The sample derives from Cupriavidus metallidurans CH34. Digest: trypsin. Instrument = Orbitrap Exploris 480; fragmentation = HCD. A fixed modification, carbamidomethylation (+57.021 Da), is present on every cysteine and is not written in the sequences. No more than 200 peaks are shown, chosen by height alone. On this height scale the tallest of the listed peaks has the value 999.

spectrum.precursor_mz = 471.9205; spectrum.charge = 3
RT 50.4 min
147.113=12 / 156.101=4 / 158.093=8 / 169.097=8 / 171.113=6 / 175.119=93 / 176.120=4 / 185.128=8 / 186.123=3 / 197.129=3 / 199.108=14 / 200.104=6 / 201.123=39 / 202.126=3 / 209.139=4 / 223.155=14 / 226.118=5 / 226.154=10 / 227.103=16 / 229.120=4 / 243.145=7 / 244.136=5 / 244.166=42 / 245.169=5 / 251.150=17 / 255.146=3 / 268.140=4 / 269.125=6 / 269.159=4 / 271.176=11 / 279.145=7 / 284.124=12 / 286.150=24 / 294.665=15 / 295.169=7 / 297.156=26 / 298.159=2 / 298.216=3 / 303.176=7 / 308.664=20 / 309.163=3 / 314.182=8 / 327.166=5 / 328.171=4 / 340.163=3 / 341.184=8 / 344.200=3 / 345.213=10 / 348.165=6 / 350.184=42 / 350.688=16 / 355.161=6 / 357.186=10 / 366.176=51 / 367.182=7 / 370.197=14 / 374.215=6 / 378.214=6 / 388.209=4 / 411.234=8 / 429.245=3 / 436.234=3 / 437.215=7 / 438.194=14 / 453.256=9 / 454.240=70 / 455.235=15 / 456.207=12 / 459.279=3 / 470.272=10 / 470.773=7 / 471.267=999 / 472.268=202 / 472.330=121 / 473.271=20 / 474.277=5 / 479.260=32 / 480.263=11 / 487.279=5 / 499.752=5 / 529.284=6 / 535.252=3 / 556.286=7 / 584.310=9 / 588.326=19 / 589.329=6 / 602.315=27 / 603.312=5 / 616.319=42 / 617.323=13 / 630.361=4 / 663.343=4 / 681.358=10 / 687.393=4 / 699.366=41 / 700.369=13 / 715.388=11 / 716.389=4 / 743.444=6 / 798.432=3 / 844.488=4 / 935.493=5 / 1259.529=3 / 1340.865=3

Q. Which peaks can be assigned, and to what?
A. y1 147.113, a2 201.123, a2 iso1 202.126, y2-H2O 226.154, b2 229.120, y2 244.166, y2 iso1 245.169, int PEG 284.124, b5^2+ 308.664, b5^2+ iso1 309.163, int GATP 327.166, y7-H2O^2+ 341.184, y3 345.213, b3-H2O 348.165, y7^2+ 350.184, y7^2+ iso1 350.688, int PEGA 355.161, b3 366.176, b3 iso1 367.182, int HIH 388.209, int PEGAT 456.207, b4 479.260, b4 iso1 480.263, int HIHV 487.279, b9^2+ 499.752, a5 588.326, a5 iso1 589.329, y6 602.315, b5 616.319, b5 iso1 617.323, y7-H2O 681.358, a6 687.393, y7 699.366, y7 iso1 700.369, b6 715.388, b6 iso1 716.389, y8 798.432, y9 935.493

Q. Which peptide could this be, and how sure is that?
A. DIHIHVPEGATPK
Reliability: 0.99
Alternative assignments: none in contention

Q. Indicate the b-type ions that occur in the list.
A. b2, b3, b4, b5, b6 and b9.

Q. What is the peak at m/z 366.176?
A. What appears at m/z 366.176 is b3, namely the first 3 residues (DIH), charge 1+.